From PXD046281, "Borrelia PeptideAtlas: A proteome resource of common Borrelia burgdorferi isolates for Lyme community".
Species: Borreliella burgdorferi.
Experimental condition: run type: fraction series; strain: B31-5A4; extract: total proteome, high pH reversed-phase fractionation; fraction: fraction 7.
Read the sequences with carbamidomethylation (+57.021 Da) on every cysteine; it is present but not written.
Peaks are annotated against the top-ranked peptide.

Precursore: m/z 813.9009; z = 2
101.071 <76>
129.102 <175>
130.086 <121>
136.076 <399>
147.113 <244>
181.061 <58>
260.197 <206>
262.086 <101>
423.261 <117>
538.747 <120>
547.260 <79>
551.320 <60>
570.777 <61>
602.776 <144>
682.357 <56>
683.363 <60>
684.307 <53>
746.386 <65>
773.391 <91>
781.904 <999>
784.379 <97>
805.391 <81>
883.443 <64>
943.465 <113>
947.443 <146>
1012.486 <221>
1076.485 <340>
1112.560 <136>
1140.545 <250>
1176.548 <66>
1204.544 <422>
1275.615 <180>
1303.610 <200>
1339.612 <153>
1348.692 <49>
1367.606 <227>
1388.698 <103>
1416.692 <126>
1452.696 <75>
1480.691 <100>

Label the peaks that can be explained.
precursor-CH4SO++ = 781.904, b10 = 1204.544, Y immonium = 136.076, b9 = 1076.485, b10-CH4SO = 1140.545, y1 = 147.113, b11 = 1367.606, b9-CH4SO = 1012.486, y2 = 260.197, b11-CH4SO = 1303.610, y1-H2O = 129.102, a11 = 1339.612, b8 = 947.443, b10++ = 602.776, y9 = 1112.560, b12-CH4SO = 1416.692, y1-NH3 = 130.086, b9++ = 538.747, y3 = 423.261, b2 = 262.086, b12 = 1480.691, b7 = 784.379, precursor-NH3++ = 805.391, Q immonium = 101.071, a12 = 1452.696, a10 = 1176.548, b8-CH4SO = 883.443, y11++ = 683.363, y4 = 551.320, b11++ = 684.307, y11-NH3 = 1348.692

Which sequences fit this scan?
NM[+15.9949]PRPTAYEQYLK (high, 99%)

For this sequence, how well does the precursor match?
Theoretical m/z = 813.9009, thus error = 0.0 ppm.